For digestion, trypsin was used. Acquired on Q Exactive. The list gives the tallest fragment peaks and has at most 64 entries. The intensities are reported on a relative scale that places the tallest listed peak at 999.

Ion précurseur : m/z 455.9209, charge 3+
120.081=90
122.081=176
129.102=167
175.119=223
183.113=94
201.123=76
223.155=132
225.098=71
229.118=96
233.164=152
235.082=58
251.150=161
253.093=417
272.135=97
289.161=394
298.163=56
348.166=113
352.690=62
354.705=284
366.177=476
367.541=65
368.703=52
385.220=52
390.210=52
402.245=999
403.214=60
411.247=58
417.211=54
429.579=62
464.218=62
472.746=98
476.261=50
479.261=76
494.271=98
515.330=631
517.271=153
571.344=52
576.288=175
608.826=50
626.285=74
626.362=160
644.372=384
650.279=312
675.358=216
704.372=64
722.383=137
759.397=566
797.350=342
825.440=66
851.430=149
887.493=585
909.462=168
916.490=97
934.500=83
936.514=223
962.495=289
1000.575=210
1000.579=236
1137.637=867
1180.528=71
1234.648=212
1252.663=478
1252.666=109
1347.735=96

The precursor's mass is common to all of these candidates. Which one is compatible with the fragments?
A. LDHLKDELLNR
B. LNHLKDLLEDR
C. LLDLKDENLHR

A, namely LDHLKDELLNR. b and y ion matches: 15 for A, 2 for B and 2 for C.

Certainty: near certain
Ions assigned:
  175.119 y1
  201.123 a2
  223.155 internal HL-CO
  225.098 internal DH-CO
  229.118 b2
  251.150 internal HL
  253.093 internal DH
  272.135 y2-NH3
  289.161 y2
  348.166 b3-H2O
  352.690 b6-H2O++
  366.177 b3
  385.220 y3-NH3
  402.245 y3
  417.211 b7-H2O++
  479.261 b4
  494.271 internal DHLK
  515.330 y4
  626.362 y5-H2O
  644.372 y5
  704.372 b6-H2O
  722.383 b6
  759.397 y6
  851.430 b7
  887.493 y7
  1000.579 y8
  1137.637 y9
  1234.648 y10-H2O
  1252.663 y10